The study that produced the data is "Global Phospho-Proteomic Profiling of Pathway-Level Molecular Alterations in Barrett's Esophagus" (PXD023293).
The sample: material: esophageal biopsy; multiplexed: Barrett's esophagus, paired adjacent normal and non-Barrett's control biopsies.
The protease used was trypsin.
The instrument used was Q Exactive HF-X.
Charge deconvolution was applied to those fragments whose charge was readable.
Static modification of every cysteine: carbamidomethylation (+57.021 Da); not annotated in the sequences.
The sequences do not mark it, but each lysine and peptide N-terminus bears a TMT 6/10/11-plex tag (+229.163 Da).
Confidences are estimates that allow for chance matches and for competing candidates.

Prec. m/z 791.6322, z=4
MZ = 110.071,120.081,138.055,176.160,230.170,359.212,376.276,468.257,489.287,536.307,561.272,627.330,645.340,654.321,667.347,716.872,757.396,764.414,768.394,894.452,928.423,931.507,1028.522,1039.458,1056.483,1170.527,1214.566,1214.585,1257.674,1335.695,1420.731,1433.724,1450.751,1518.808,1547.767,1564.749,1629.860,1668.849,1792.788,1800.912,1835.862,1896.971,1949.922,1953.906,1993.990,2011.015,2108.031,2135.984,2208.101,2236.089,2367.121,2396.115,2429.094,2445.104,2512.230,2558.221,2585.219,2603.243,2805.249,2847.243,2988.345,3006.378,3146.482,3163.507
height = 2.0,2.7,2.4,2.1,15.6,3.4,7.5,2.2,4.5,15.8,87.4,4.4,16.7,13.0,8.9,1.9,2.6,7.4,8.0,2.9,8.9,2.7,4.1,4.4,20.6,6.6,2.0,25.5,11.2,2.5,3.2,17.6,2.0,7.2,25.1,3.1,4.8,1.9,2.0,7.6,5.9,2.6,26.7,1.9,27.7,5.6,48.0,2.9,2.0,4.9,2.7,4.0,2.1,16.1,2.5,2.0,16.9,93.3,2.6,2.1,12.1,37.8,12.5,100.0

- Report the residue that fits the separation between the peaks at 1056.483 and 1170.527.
  The separation is 114.044, consistent with asparagine (N) at residue mass 114.043.

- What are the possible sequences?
  ESDPVRDADGKSYN[Deamidated]NQCTMCK
P(correct): 0.85
Other contenders: ESDPVRDADGKSYNN[Deamidated]QCTMCK 0.10

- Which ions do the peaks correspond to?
  3163.507 is precursor, 2603.243 is y18, 561.272 is b3, 2108.031 is b15, 1993.990 is b14, 1949.922 is y12, 1214.585 is b9, 1056.483 is y6, 2585.219 is y18-H2O, 536.307 is y2, 230.170 is intact tag, 654.321 is internal-PVRDAD, 667.347 is y3, 928.423 is y5, 768.394 is y4, 376.276 is y1, 1170.527 is y7, 2236.089 is b16, 1039.458 is y6-NH3, 1028.522 is b7, 2396.115 is b17, 359.212 is b1, 2135.984 is y14, 757.396 is b5, 468.257 is internal-DPVR, 2208.101 is a16